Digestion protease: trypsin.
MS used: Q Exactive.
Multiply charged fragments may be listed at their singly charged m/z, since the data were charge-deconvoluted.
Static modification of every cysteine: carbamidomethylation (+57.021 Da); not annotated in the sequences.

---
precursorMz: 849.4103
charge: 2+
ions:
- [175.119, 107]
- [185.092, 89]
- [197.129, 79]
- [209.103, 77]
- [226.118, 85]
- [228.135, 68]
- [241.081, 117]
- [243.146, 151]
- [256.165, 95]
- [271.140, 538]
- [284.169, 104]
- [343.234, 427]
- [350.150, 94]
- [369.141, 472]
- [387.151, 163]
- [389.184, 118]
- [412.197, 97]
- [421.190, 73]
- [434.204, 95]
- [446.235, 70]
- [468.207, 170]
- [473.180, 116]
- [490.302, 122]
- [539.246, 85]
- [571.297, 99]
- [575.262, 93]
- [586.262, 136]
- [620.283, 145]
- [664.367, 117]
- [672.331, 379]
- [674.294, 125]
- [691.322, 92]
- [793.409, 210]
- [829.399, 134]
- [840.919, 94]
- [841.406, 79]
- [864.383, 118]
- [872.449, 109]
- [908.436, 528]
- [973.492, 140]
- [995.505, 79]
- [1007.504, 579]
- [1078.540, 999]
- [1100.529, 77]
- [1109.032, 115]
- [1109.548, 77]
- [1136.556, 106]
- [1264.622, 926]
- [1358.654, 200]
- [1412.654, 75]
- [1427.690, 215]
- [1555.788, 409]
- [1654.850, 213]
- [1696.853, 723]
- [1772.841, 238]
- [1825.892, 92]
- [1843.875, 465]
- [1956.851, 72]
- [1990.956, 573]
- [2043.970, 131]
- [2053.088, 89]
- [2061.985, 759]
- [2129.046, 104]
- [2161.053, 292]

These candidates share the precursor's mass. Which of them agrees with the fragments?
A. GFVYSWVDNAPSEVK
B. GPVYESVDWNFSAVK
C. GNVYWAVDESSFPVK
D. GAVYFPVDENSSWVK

Best fit: C

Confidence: secure
Fragment ions: y3 = 343.234; y4 = 490.302; y6 = 664.367; y7 = 793.409; y8 = 908.436; y9 = 1007.504; y10 = 1078.540; y11 = 1264.622; y12 = 1427.690; b3 = 271.140; b4 = 434.204; b5 = 620.283; b6 = 691.322; b6-NH3 = 674.294; a3 = 243.146; internal-YWA = 421.190